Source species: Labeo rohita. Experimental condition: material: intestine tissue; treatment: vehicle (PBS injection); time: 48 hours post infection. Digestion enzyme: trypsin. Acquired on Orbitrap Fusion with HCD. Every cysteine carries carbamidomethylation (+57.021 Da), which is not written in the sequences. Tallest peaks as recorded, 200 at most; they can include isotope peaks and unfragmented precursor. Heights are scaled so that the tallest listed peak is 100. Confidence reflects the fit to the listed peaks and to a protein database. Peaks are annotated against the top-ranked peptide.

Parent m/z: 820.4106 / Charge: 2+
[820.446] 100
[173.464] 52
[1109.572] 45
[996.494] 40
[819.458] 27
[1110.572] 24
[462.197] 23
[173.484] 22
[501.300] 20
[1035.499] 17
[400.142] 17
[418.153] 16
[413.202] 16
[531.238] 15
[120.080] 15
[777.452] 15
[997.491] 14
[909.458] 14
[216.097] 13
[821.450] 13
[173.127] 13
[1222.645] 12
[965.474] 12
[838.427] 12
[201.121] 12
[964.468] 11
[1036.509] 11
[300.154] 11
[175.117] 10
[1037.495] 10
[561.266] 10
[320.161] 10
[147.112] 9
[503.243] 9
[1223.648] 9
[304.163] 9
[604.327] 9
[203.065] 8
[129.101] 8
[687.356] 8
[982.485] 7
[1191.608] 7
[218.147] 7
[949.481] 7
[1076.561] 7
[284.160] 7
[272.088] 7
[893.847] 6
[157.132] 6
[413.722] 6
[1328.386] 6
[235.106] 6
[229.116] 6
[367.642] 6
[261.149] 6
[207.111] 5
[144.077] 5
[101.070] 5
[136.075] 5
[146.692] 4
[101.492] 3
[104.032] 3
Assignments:
  147.112 y1
  604.327 y5
  838.427 y7
  909.458 y8
  996.494 y9
  1109.572 y10
  203.065 b2
  418.153 b4
  531.238 b5
  129.101 y1-18
  272.088 b3-18
  400.142 b4-18
  503.243 a5
  101.070 imm Q
  120.080 imm F
  997.491 y9 isotope
  1110.572 y10 isotope
Ranked matches:
- DSSQILSASFDQTIK (99%)
PTMs: none
Formula: C70H114N18O27
Monoisotopic mass: 1638.8101 Da
Bonds covered: 8 of 14